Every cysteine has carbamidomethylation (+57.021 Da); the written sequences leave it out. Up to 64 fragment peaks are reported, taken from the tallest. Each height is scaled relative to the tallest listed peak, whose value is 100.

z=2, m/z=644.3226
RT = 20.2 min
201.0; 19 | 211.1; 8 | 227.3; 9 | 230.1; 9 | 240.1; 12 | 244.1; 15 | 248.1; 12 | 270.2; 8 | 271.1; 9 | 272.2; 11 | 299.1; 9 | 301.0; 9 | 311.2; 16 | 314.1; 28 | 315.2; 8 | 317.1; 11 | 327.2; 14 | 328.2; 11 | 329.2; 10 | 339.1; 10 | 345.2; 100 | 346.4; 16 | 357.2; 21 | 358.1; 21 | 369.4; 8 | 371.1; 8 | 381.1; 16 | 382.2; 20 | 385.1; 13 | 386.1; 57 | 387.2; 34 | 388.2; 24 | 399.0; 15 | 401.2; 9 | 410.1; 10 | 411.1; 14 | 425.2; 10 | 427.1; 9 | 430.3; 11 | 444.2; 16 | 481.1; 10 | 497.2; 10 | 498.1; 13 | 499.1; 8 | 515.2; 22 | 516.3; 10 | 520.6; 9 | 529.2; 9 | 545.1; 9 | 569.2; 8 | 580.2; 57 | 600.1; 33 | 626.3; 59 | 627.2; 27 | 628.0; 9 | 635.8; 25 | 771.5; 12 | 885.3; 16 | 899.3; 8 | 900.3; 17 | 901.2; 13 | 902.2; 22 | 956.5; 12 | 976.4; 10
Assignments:
248.1 → y2 +TK
345.2 → y3 +P
444.2 → y4 +V
515.2 → y5 +A
771.5 → y7 +QQ
386.1 → y7²⁺
885.3 → y8 +N
956.5 → y9 +A
580.2 → y11²⁺ +AM
201.0 → b2 +EA
230.1 → y2-H2O
497.2 → y5-H2O
314.1 → b3-H2O
385.1 → b4-H2O
516.3 → y5 iso1
Proposed peptide: EAMANQQAVPTK
Reliability: firm
Mods: none | Calculated monoisotopic mass: 1286.6289 Da | Intensity explained: 36% | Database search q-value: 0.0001 | Species: Bacillus subtilis | Observed mass: 1286.631 Da | Order not fixed by the main ion series: T11-K12

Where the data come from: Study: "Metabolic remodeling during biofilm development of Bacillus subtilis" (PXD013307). Origin (species): Bacillus subtilis subsp. subtilis NCIB 3610 = ATCC 6051 = DSM 10. The proteins were cleaved with trypsin. Method used for fragmentation: HCD. Fragments were measured at unit resolution, so match them within 0.5 m/z.